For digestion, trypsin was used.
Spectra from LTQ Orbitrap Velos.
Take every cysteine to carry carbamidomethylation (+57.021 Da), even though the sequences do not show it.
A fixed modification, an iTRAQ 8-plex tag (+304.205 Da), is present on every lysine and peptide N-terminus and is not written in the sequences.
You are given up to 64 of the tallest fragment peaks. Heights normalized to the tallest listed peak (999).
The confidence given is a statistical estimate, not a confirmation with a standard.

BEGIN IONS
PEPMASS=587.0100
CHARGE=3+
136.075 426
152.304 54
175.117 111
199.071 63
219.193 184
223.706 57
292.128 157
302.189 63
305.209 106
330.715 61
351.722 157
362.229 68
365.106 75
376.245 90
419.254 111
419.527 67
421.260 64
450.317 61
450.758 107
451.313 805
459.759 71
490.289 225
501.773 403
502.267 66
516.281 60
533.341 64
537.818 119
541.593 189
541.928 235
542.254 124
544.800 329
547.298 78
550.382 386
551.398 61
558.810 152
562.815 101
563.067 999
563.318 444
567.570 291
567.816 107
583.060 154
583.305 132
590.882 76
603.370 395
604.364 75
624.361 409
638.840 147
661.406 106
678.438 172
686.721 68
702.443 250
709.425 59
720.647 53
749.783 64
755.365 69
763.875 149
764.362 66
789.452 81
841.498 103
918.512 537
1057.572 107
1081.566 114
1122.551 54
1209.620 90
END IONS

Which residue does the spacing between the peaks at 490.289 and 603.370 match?
The step is 113.081; leucine or isoleucine (L/I) has residue mass 113.084 and matches it.

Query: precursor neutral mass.
The neutral mass is 1758.008 Da, from (m/z − 1.00728) × 3.

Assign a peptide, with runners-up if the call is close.
#1 NAIVSEYQVK [very high, 99%]

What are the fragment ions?
m/z 136.075: imm(Y)
m/z 305.209: tag ion
m/z 419.254: b1+
m/z 421.260: y4++
m/z 451.313: y1+
m/z 490.289: b2+
m/z 550.382: y2+
m/z 603.370: b3+
m/z 661.406: y3-NH3+
m/z 678.438: y3+
m/z 702.443: b4+
m/z 841.498: y4+
m/z 918.512: b6+
m/z 1057.572: y6+
m/z 1081.566: b7+
m/z 1209.620: b8+

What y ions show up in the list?
y1, y2, y3, y4 and y6.

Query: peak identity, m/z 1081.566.
Peak at m/z 1081.566, assigned b7+: the first 7 residues (NAIVSEY), charge 1+.

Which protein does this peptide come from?
MI domain-containing protein (PHATRDRAFT_50049, B7GCR5), residues 392 to 401.